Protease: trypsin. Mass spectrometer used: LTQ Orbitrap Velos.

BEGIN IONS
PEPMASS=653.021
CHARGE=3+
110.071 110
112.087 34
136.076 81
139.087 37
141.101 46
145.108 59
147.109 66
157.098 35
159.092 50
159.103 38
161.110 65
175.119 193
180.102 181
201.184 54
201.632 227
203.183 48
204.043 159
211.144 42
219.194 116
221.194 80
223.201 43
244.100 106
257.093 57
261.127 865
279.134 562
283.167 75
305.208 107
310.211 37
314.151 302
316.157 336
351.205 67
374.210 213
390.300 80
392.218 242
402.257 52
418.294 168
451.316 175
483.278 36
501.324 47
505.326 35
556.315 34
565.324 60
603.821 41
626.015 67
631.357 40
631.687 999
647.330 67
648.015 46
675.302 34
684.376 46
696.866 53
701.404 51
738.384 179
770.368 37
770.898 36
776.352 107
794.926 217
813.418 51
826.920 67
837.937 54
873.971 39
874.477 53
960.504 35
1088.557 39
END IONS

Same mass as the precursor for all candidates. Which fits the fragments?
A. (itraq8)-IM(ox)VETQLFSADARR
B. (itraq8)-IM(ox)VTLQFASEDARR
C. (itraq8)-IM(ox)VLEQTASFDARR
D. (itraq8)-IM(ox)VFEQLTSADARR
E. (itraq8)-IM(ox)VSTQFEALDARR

(itraq8)-IM(ox)VSTQFEALDARR, candidate E. Ion matches (b and y): 8 for A, 8 for B, 8 for C, 8 for D and 10 for E.

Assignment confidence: high
Identified fragments: 175.119 (y1+); 402.257 (y3+); 201.632 (y3++); 701.404 (y6+); 351.205 (y6++); 603.821 (y10++); 647.330 (y11++); 696.866 (y12++); 418.294 (b1+); 565.324 (b2+); 684.376 (y6-NH3+); 813.418 (y7-NH3+); 1088.557 (y9-NH3+); 390.300 (a1+); 631.687 (precursor-CH4SO+++); 112.087 (R-NH3 immonium)